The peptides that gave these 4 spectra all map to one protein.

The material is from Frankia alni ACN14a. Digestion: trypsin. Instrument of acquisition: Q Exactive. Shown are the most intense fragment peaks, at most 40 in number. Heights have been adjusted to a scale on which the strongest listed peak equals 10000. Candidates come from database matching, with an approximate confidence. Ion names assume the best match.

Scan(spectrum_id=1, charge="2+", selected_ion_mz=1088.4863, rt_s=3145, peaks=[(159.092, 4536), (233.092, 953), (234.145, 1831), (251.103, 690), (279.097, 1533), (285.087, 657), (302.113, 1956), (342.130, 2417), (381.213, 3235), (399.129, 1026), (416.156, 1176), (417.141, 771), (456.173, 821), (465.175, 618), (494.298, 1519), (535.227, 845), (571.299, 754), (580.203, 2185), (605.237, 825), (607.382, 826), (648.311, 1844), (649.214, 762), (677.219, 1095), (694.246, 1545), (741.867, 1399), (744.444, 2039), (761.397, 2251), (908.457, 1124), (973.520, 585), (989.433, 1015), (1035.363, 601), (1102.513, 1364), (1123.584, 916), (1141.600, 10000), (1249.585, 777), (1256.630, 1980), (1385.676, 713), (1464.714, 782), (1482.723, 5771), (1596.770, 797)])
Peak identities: {"234.145": "y2", "381.213": "y3", "494.298": "y4", "607.382": "y5", "744.444": "y6", "973.520": "y8", "1141.600": "y10", "571.299": "y10++", "1256.630": "y11", "1385.676": "y12", "1482.723": "y13", "741.867": "y13++", "1596.770": "y14", "279.097": "b2", "465.175": "b3", "580.203": "b4", "694.246": "b5", "1035.363": "b8", "1123.584": "y10-H2O", "1464.714": "y13-H2O", "677.219": "b5-NH3", "251.103": "a2", "302.113": "int. DW", "342.130": "int. PED", "416.156": "int. WDN", "417.141": "int. DWD", "456.173": "int. DNPE", "535.227": "int. PANDH", "648.311": "int. PANDHL", "159.092": "imm. W"}
Best hit: YDWDNPEDPANDHLIFSK
Confidence in the match: confident, 99%

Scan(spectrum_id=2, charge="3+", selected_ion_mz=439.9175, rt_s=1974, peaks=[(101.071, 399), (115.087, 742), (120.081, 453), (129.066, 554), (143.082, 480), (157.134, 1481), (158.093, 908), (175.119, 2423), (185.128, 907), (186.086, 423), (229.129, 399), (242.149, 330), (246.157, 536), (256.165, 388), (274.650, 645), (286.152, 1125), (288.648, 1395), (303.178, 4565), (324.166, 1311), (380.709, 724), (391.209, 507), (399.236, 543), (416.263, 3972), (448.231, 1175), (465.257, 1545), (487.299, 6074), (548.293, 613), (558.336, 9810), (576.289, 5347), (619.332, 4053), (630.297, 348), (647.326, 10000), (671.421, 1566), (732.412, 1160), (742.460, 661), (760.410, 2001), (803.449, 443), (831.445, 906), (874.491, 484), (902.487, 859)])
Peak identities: {"175.119": "y1", "246.157": "y2", "303.178": "y3", "416.263": "y4", "487.299": "y5", "558.336": "y6", "671.421": "y7", "742.460": "y8", "391.209": "b3", "448.231": "b4", "576.289": "b5", "288.648": "b5++", "647.326": "b6", "324.166": "b6++", "760.410": "b7", "380.709": "b7++", "831.445": "b8", "902.487": "b9", "158.093": "y1-NH3", "229.129": "y2-NH3", "286.152": "y3-NH3", "399.236": "y4-NH3", "630.297": "b6-NH3", "548.293": "a5", "619.332": "a6", "732.412": "a7", "803.449": "a8", "874.491": "a9", "115.087": "int. AA-CO", "129.066": "int. GA", "143.082": "int. AA", "157.134": "int. AL-CO", "185.128": "int. AL", "186.086": "int. GQ", "242.149": "int. ALG", "256.165": "int. ALA", "101.071": "imm. Q"}
Best hit: RAYGQALAALGAR
Confidence in the match: confident, 99%

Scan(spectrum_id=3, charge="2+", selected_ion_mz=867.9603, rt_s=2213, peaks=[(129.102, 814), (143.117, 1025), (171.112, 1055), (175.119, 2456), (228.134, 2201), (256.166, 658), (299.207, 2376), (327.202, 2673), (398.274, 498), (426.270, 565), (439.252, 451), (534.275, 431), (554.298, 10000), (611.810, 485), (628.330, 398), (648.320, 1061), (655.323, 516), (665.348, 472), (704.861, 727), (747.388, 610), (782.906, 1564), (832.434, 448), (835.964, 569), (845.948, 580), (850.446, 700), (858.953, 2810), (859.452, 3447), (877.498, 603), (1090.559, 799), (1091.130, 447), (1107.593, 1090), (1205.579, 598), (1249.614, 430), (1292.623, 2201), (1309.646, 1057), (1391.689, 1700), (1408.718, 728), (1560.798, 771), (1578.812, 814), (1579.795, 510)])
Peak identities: {"175.119": "y1", "665.348": "y5", "877.498": "y7", "1107.593": "y9", "554.298": "y9++", "611.810": "y10++", "1309.646": "y11", "655.323": "y11++", "1408.718": "y12", "704.861": "y12++", "782.906": "y14++", "832.434": "y15++", "171.112": "b2", "228.134": "b3", "327.202": "b4", "426.270": "b5", "628.330": "b7", "1560.798": "b15", "534.275": "y4-NH3", "648.320": "y5-NH3", "747.388": "y6-NH3", "1090.559": "y9-NH3", "1205.579": "y10-NH3", "1292.623": "y11-NH3", "1391.689": "y12-NH3", "143.117": "a2", "299.207": "a4", "398.274": "a5", "858.953": "precursor-H2O++", "859.452": "precursor-NH3++", "256.166": "int. VGV"}
Best hit: AVGVVSDTELVNGYRR
Confidence in the match: confident, 99%

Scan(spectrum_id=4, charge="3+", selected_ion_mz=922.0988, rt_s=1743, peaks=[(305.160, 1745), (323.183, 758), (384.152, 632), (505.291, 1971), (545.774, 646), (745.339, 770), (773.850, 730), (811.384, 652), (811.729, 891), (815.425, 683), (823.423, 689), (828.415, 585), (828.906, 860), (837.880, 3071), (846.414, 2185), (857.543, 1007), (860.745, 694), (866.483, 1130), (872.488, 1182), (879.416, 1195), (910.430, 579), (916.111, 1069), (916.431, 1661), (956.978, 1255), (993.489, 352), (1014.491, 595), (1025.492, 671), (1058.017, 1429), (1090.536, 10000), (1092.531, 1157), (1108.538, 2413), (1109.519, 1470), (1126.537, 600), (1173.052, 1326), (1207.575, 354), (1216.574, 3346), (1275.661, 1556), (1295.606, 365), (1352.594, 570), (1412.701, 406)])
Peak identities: {"505.291": "y4", "846.414": "y7", "993.489": "y8", "1090.536": "y9", "545.774": "y9++", "1275.661": "y11", "1412.701": "y12", "828.415": "y14++", "956.978": "y16++", "1014.491": "y17++", "1058.017": "y18++", "1108.538": "y19++", "1173.052": "y20++", "1216.574": "y21++", "879.416": "y23+++", "1352.594": "b13", "837.880": "b16++", "1295.606": "b24++", "1207.575": "y21-H2O++", "916.111": "precursor-H2O+++", "916.431": "precursor-NH3+++", "323.183": "int. HGK"}
Best hit: GAGFSETSDKEGWHGKPFPEDMAKR
Confidence in the match: confident, 99%

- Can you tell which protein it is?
  Transketolase (TK) (tktB, Q0RP63).

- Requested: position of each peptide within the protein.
  YDWDNPEDPANDHLIFSK (17-34), AVGVVSDTELVNGYRR (47-62), GAGFSETSDKEGWHGKPFPEDMAKR (207-231), RAYGQALAALGAR (279-291).

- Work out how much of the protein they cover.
  72 of 580 residues (12%).